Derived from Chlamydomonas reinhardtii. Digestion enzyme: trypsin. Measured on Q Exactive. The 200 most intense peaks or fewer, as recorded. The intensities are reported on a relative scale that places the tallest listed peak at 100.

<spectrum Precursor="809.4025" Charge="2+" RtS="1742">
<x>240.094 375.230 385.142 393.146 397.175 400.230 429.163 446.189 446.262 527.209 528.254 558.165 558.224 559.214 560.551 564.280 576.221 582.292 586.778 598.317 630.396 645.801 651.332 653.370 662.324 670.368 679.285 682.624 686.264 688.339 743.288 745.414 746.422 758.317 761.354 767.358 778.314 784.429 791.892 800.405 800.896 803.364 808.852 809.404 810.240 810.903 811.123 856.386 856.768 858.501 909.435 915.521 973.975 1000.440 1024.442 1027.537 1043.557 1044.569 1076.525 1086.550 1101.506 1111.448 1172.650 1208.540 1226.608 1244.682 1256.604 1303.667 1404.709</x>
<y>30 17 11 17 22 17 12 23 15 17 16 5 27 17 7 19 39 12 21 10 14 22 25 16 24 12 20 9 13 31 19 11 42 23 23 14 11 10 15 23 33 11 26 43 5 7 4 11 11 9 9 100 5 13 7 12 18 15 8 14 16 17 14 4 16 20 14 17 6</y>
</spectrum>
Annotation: 375.230 [y3], 446.262 [y4], 630.396 [y6], 745.414 [y7], 858.501 [y8], 915.521 [y9], 1043.557 [y10], 651.332 [y12++], 446.189 [b4], 1101.506 [b10], 429.163 [b4-NH3], 686.264 [b6-NH3], 743.288 [b7-NH3], 856.386 [b8-NH3], 800.405 [p-H2O++], 800.896 [p-NH3++], 809.404 [p++], 1044.569 [y10 iso1]
First choice: QSTEEQGLDLAAVEK
P(correct): 99%
Theoretical neutral mass: 1616.7893 Da
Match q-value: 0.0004
Protein: Hyaluronan/mRNA-binding protein domain-containing protein (CHLRE_09g393358v5, A8J087)
Position in protein: 237-251
Protein's organism: Chlamydomonas reinhardtii
Stretches of unproven order: Q1-T3, V13-K15